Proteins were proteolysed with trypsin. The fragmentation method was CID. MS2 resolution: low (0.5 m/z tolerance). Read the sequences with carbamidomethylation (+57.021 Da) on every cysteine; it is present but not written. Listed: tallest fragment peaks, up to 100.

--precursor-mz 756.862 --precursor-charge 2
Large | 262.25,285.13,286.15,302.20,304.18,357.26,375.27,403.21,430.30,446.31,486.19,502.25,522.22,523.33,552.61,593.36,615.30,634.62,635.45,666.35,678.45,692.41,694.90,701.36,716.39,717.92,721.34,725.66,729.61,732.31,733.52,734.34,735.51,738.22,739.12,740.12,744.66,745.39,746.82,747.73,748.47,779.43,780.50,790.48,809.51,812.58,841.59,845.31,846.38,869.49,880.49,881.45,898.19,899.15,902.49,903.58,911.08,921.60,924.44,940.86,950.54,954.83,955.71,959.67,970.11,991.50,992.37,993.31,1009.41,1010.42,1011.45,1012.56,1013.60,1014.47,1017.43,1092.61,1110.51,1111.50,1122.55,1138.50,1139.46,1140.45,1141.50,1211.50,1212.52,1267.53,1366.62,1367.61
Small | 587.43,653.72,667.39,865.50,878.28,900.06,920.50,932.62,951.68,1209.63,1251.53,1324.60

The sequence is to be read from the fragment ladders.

The uncharged mass of the precursor at m/z 756.862 (2+) is 1511.709 Da.

y series read C-terminus first; origin at water plus a proton (19.018):
y 375.27: +356.25 = a gap, not read here
y 446.31: +71.04 = A
y 593.36: +147.05 = F
y 779.43: +186.07 = W
y 880.49: +101.06 = T
y 1009.41: +128.92 = E
y 1110.51: +101.10 = T
y 1209.63: +99.12 = V
y 1324.60: +114.97 = D
Final y -> MH+: 188.12 = possibly G + M, or S + T

For the b series, read from the N-terminus and start from a proton (1.007):
b 304.18: +303.17 = possibly F + R, or M(+15.99) + R
b 403.21: +99.03 = V
b 920.50: +517.29 = a gap, not read here
b 1138.50: +218.00 = possibly A + F, or A + M(+15.99), or M + S
b 1267.53: +129.03 = E
b 1366.62: +99.09 = V
Gap between the last b ion and the whole peptide (MH+, less water): 128.09 = K/Q

Putting the steps together: <188.12>DVTETWFAEV(K/Q). This is not a full sequence.

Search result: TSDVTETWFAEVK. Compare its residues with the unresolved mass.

TS weighs 188.080, for the gap of 188.12.
Whole peptide: calculated 1511.714 Da, measured 1511.709.

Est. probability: 0.99
Peak annotations: y3 (375.27), y4 (446.31), y5 (593.36), y6 (779.43), y7 (880.49), y8 (1009.41), y9 (1110.51), y10 (1209.63), y11 (1324.60), b3 (304.18), b4 (403.21), b8 (920.50), b10 (1138.50), b11 (1267.53), b12 (1366.62), y3-H2O (357.26), y9-H2O (1092.61), b5-H2O (486.19), b6-H2O (615.30), b7-H2O (716.39), b8-H2O (902.49), prec-H2O++ (747.73), y6 M+1 (780.50), y7 M+1 (881.45), y8 M+1 (1010.42), y9 M+1 (1111.50), b10 M+1 (1139.46), b12 M+1 (1367.61)